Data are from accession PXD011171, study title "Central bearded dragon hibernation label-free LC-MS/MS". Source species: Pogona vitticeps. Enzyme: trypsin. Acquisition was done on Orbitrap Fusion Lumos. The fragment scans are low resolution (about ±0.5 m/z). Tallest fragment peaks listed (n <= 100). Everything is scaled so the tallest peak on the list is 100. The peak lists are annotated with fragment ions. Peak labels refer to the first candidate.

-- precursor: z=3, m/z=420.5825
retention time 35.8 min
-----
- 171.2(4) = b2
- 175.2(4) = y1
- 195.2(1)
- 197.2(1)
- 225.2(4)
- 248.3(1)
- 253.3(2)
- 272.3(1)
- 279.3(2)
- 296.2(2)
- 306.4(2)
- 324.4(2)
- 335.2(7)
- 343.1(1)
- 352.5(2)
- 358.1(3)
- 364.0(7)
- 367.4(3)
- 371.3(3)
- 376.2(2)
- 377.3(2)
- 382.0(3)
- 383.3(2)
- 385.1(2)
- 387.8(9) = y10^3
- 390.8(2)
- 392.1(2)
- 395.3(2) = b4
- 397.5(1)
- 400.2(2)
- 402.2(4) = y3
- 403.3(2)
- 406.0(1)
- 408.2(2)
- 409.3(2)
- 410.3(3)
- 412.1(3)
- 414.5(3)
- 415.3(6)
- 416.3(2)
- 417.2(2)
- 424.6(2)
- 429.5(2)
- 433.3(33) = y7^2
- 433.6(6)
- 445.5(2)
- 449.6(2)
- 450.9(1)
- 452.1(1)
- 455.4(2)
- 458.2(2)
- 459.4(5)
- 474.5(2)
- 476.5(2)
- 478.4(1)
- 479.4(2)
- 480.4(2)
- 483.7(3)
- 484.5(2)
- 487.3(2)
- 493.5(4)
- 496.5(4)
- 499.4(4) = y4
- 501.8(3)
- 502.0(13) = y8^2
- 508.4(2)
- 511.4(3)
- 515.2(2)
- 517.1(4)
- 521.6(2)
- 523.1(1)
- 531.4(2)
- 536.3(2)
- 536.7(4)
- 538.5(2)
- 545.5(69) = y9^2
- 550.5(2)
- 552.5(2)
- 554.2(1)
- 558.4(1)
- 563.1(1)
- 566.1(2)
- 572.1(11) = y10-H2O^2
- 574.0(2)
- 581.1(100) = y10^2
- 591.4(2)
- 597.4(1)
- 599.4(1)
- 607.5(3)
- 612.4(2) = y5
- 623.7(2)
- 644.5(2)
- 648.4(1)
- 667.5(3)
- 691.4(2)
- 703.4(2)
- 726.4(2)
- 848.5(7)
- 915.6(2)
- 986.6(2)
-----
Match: VASHPRLPVQR
Certainty: 99%
Modifications: none | Formula: C55H94N20O14 | Calculated mass: 1258.7258 Da | Intensity explained: 55% | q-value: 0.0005 | Protein: UBX domain-containing protein 2B (UBXN2B, A0A6J0V2K4) | Protein positions: 64-74 | Organism: Pogona vitticeps | Precursor neutral mass: 1258.726 Da | Residues the ladder does not order: P5-R6, V9-Q10